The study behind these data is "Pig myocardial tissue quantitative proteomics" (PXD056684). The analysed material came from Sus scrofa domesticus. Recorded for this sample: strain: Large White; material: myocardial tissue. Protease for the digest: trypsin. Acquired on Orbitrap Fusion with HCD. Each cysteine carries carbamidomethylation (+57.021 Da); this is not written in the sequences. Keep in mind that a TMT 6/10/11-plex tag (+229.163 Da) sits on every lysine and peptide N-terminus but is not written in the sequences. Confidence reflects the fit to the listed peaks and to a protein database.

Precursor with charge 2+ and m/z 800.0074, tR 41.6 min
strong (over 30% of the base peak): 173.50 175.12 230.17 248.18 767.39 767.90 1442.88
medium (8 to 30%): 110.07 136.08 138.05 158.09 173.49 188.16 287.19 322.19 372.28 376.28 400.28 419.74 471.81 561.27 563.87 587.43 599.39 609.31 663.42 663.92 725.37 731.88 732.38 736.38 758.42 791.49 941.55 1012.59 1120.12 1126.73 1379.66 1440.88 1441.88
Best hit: KAQGVLAAQVR (prob. 99%)
Modifications: only the fixed ones
Calculated monoisotopic mass: 1598.0034 Da
Bonds covered: 7 of 10
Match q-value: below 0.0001
Precursor neutral mass: 1598.000 Da
Residues the ladder does not order: Q3-V5, L6-A7
Peak identities: y(1)-NH3 158.09, y(1) 175.12, intact tag 230.17, b(5)(2+) 471.81, b(7)(2+) 563.87, b(1) 587.43, b(8)(2+) 599.39, b(9)(2+) 663.42, b(9)(2+) iso1 663.92, p-NH3(2+) 791.49, y(9) 941.55, y(10) 1012.59, b(7) 1126.73